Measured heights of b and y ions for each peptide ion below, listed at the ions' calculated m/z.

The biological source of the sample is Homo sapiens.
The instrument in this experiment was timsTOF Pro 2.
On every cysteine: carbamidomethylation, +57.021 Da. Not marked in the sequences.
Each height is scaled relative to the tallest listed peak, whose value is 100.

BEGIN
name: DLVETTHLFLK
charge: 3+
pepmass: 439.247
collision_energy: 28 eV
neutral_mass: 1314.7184
260.20; 79 y2
407.27; 30 y3
520.35; 60 y4
544.31; 100 y9^2
585.31; 67 b10^2
657.41; 45 y5
758.46; 36 y6
859.50; 54 y7
988.55; 45 y8
END

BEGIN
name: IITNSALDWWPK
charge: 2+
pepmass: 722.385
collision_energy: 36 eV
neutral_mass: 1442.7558
227.18; 75 b2
244.17; 88 y2
430.24; 74 y3
529.30; 66 b5
600.34; 65 b6
616.32; 62 y4
713.42; 79 b7
731.35; 60 y5
844.44; 57 y6
915.47; 47 y7
1002.50; 100 y8
1116.55; 85 y9
1217.59; 51 y10
1330.68; 38 y11
END

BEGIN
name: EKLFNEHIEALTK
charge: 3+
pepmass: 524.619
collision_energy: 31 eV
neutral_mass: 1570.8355
248.16; 63 y2
258.14; 96 b2
371.23; 78 b3
432.28; 48 y4
506.27; 80 b8^2
527.78; 100 y9^2
561.32; 52 y5
570.79; 60 b9^2
601.31; 75 y10^2
657.86; 77 y11^2
674.41; 31 y6
761.38; 62 b6
811.47; 50 y7
898.44; 40 b7
940.51; 56 y8
1201.62; 45 y10
END

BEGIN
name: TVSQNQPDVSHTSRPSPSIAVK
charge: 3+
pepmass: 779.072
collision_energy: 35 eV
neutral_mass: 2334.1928
416.21; 61 b4
530.26; 57 b5
614.39; 50 y6
658.32; 48 b6
683.88; 100 y13^2
701.42; 60 y7
839.45; 80 y16^2
903.48; 96 y17^2
960.50; 65 y18^2
1024.53; 74 y19^2
1068.05; 55 y20^2
1142.65; 10 y11
1193.55; 32 b11
1279.71; 28 y12
END